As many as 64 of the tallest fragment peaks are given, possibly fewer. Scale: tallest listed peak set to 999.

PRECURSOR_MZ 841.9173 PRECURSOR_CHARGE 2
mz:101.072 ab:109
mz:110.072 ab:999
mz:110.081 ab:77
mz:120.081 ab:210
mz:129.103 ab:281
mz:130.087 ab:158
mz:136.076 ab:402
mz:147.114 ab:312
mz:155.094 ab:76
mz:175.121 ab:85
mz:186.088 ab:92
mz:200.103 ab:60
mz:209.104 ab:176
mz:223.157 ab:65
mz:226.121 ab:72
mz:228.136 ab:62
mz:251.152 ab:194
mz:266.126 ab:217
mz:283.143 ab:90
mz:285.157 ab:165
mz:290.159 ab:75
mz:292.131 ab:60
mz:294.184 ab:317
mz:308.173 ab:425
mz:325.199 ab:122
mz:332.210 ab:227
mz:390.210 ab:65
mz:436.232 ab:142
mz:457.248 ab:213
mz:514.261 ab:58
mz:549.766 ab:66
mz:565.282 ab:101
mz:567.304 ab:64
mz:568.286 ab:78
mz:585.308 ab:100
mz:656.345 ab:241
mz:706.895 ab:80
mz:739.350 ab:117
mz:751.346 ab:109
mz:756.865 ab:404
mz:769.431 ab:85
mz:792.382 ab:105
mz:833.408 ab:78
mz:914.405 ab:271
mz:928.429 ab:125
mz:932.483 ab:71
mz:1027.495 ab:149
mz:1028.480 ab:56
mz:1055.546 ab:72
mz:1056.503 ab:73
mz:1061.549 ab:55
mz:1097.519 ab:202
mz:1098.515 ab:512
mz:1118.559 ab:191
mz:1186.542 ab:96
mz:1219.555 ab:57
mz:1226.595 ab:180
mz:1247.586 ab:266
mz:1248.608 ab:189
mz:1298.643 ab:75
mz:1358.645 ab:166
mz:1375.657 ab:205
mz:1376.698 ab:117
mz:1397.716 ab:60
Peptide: VAHQEGEYLAQYFK
P(correct): 99%
Alternatives: none
Modified residues: none; Chemical formula: C78H111N19O23; Theoretical neutral mass: 1681.8100 Da; Mass error: +6.0 ppm; Share of listed intensity explained: 73%; Backbone bonds with an ion: 13 of 13; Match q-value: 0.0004; Protein: External NADH-ubiquinone oxidoreductase 1, mitochondrial (NDE1, P40215); Organism: Saccharomyces cerevisiae; Precursor neutral mass: 1681.820 Da; Cleavage: one end was not made by the enzyme
Annotated peaks: 101.07 -> immonium Q | 110.07 -> immonium H | 120.08 -> immonium F | 129.10 -> y(1)-H2O | 130.09 -> y(1)-NH3 | 136.08 -> immonium Y | 147.11 -> y(1) | 200.10 -> internal AQ | 209.10 -> internal AH | 266.13 -> internal HQ | 290.16 -> b(3)-H2O | 292.13 -> internal QY | 294.18 -> y(2) | 308.17 -> b(3) | 436.23 -> b(4) | 457.25 -> y(3) | 549.77 -> b(10)²⁺ | 565.28 -> b(5) | 568.29 -> y(4)-NH3 | 585.31 -> y(4) | 656.35 -> y(5) | 751.35 -> b(7) | 756.87 -> y(12)²⁺ | 769.43 -> y(6) | 792.38 -> y(13)²⁺ | 833.41 -> p-NH3²⁺ | 914.41 -> b(8) | 932.48 -> y(7) | 1027.50 -> b(9) | 1061.55 -> y(8) | 1098.52 -> b(10) | 1118.56 -> y(9) | 1226.60 -> b(11) | 1247.59 -> y(10) | 1358.65 -> y(11)-NH3 | 1375.66 -> y(11)

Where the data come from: The material is from Saccharomyces cerevisiae. Sample details: material: mitochondria; genotype: fmp40 deletion; method: Orbitrap Exploris 480, DDA positive mode. Digestion enzyme: trypsin. Frag. method: HCD.